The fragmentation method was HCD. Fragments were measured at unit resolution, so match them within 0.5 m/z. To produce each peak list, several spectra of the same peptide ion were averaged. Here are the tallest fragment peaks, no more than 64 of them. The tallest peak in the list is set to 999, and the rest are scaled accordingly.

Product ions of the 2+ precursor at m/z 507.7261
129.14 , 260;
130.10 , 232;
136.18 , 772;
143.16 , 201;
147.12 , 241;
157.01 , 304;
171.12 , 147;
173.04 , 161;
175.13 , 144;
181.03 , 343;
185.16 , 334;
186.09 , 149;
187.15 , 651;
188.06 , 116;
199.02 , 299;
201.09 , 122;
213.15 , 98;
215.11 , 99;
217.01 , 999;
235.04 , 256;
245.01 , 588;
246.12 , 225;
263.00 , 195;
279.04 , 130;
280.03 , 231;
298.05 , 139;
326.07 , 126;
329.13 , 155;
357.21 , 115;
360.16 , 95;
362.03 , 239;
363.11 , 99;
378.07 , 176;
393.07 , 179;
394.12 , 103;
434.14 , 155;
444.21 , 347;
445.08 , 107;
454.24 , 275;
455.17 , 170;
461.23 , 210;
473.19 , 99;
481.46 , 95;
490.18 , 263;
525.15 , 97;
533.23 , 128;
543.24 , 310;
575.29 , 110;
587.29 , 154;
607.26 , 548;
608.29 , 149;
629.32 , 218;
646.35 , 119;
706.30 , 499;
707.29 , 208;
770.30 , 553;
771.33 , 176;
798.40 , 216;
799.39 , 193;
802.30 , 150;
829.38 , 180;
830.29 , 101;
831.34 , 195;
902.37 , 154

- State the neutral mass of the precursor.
  It comes to 1013.438 Da, via (m/z − 1.00728) × 2.

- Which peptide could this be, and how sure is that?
  DEYVDM[+15.9949]VK
Conf.: firm, 99%

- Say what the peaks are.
  imm Y 136.18; y1 147.12; a2 217.01; b2 245.01; y2 246.12; y3 393.07; y5 607.26; y5 13C 608.29; y6 770.30; y6 13C 771.33